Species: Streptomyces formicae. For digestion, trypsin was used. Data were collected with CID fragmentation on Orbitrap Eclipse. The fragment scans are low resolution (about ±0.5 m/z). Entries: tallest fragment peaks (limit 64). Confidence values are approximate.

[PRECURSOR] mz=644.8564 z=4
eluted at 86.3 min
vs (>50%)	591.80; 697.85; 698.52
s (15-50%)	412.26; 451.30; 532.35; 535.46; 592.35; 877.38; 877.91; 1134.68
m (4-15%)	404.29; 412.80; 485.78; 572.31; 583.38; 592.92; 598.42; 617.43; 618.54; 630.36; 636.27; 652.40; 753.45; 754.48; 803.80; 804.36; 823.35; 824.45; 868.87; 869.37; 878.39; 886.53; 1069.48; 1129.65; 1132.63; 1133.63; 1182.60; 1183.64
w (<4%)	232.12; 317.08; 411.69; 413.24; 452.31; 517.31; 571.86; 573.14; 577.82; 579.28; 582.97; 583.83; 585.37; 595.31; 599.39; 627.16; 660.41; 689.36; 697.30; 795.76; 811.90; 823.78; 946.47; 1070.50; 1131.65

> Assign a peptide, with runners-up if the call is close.
[+304.2071]-FTVTSDNLPAQQFPQFK[+304.2071]
Confidence: 0.99
Other contenders: none

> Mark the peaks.
y(4)++ = 412.26 | y(1) = 451.30 | y(5)++ = 485.78 | b(8)++ = 591.80 | y(2) = 598.42 | y(2) M+1 = 599.39 | b(3) = 652.40 | y(9)++ = 697.85 | b(4) = 753.45 | y(10)++ = 754.48 | b(13)++ = 877.91 | b(7) = 1069.48 | b(7) M+1 = 1070.50 | b(8) = 1182.60 | b(8) M+1 = 1183.64

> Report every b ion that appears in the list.
b3, b4, b7, b8 and b13.

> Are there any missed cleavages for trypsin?
None present.

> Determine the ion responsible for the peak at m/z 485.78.
m/z 485.78, ion y(5)++, the last 5 residues (FPQFK), charge 2+.

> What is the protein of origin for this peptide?
Zinc carboxypeptidase (KY5_1872c, A0A291Q522), residues 709 to 725.